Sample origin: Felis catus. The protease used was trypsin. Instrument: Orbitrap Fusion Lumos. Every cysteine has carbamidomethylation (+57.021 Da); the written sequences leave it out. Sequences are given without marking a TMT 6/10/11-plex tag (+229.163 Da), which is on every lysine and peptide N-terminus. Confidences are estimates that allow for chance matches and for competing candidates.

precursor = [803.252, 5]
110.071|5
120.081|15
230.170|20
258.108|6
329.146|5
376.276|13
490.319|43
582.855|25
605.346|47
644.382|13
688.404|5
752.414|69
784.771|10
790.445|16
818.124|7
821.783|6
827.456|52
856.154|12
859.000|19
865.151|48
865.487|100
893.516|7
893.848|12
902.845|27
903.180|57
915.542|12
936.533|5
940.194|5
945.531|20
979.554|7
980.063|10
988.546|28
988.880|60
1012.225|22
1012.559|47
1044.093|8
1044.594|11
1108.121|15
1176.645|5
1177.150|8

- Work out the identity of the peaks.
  {"imm. H": 110.071, "imm. F": 120.081, "tag ion": 230.170, "int EQ": 258.108, "int QEA": 329.146, "y(1)": 376.276, "y(2)": 490.319, "b(6)++": 582.855, "y(3)": 605.346, "b(4)": 644.382, "b(8)++": 688.404, "y(4)": 752.414, "b(16)+++": 784.771, "b(17)+++": 827.456, "b(11)++": 859.000, "b(18)+++": 865.151, "b(18)+++ M+1": 865.487, "b(19)+++": 902.845, "b(19)+++ M+1": 903.180, "b(12)++": 915.542, "b(20)+++": 945.531, "b(13)++": 980.063, "b(21)+++": 988.546, "b(21)+++ M+1": 988.880, "b(22)+++": 1012.225, "b(22)+++ M+1": 1012.559, "b(14)++": 1044.093, "b(14)++ M+1": 1044.594, "b(15)++": 1108.121, "b(16)++": 1176.645, "b(16)++ M+1": 1177.150}

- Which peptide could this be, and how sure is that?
  SIVDYKPNLDLLEQQHQLIQEALIFDNK, almost certain